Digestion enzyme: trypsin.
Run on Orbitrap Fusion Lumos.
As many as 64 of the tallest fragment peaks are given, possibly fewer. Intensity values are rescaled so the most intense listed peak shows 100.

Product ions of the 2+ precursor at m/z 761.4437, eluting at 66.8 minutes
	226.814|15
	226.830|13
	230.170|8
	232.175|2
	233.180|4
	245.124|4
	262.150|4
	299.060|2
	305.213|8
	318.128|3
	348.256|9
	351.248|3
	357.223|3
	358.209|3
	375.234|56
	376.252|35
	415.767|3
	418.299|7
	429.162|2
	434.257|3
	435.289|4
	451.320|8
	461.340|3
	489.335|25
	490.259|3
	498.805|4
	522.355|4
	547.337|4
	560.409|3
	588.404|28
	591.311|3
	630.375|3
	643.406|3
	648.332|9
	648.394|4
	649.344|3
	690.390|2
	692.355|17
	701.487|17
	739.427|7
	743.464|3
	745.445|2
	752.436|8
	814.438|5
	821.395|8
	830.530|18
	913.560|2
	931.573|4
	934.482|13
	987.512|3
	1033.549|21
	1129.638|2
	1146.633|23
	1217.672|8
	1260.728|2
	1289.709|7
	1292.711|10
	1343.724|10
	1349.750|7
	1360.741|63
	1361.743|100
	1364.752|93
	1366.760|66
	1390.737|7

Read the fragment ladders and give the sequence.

The precursor has m/z 761.4437 and charge 2+, which gives a neutral mass of 1520.873 Da.

y series from the C-terminal end, starting value H2O + H+ (19.018):
y2 262.150: +243.132 = tentatively R + S, order unknown
y3 375.234: +113.084 = L/I
y4 490.259: +115.025 = D
y5 591.311: +101.052 = T
y6 692.355: +101.044 = T
y7 821.395: +129.040 = E
y8 934.482: +113.087 = L/I
y9 1033.549: +99.067 = V
y10 1146.633: +113.084 = L/I
Last y ion to MH+: 375.25 = A with the terminal +304.21

Series: b; read from: N-terminus; start: a proton (1.007):
b1 376.252: +375.245 = A with the terminal +304.21
b2 489.335: +113.083 = L/I
b3 588.404: +99.069 = V
b4 701.487: +113.083 = L/I
b5 830.530: +129.043 = E
b6 931.573: +101.043 = T
b 1260.728: +329.155 = a gap, not read here
Delta mass, final b ion to full peptide (MH+ minus water): 243.14 = tentatively R + S, order unknown

Partial sequence: [+304.2071]-ALVLETTDL[243.132]. Any L could be I.

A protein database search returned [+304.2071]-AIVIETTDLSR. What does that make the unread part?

The gap of 243.132 is SR, calculated 243.133.
Peptide mass: 1520.873 Da (calculated).

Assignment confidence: near certain
Identified fragments: 245.124: y2-NH3, 262.150: y2, 305.213: cleaved tag, 318.128: internal TTD, 348.256: a1, 357.223: y3-H2O, 358.209: y3-NH3, 375.234: y3, 376.252: b1, 461.340: a2, 489.335: b2, 490.259: y4, 560.409: a3, 588.404: b3, 591.311: y5, 692.355: y6, 701.487: b4, 752.436: precursor-H2O++, 821.395: y7, 830.530: b5, 913.560: b6-H2O, 931.573: b6, 934.482: y8, 1033.549: y9, 1129.638: b8-H2O, 1146.633: y10, 1260.728: b9